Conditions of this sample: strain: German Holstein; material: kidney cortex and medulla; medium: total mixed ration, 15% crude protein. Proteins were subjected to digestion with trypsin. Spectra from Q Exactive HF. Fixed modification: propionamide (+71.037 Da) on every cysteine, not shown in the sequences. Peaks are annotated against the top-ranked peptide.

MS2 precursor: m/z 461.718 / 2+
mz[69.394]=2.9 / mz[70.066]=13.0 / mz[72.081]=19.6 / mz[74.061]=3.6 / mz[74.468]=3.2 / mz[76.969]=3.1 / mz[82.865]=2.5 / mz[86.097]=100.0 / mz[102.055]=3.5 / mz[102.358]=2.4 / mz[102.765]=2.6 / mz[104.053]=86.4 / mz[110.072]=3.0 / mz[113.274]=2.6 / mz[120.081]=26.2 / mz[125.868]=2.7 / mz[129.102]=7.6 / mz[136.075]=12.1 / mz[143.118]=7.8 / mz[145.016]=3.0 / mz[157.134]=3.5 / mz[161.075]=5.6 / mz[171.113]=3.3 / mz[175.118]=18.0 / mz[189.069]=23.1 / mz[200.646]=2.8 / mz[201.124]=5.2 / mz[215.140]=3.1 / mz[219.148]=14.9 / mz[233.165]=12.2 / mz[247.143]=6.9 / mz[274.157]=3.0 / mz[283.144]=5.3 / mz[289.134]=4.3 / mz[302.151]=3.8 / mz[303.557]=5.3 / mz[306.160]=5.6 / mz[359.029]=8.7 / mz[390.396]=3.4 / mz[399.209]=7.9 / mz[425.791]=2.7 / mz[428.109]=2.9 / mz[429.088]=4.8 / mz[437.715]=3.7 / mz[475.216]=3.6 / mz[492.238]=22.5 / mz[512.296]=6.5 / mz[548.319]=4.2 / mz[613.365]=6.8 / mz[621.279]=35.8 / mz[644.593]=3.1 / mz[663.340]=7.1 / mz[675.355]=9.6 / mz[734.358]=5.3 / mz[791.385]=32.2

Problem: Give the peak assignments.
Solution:
- 175.118: y1
- 306.160: y2
- 492.238: y3
- 621.279: y4
- 734.358: y5
- 791.385: y6
- 189.069: b2
- 302.151: b3
- 289.134: y2-NH3
- 475.216: y3-NH3
- 161.075: a2
- 274.157: a3
- 143.118: int(GI-CO)
- 171.113: int(GI)
- 86.097: L/I immonium
- 102.055: E immonium
- 104.053: M immonium

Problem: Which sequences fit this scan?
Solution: MGIEWMR
Match confidence: confident

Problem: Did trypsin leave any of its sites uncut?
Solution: No.

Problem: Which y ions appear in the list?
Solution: y1, y2, y3, y4, y5 and y6.

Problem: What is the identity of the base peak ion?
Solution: The peak at m/z 86.097 is assigned to L/I immonium, which represents the immonium ion of leucine or isoleucine.

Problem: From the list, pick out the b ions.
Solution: b2 and b3.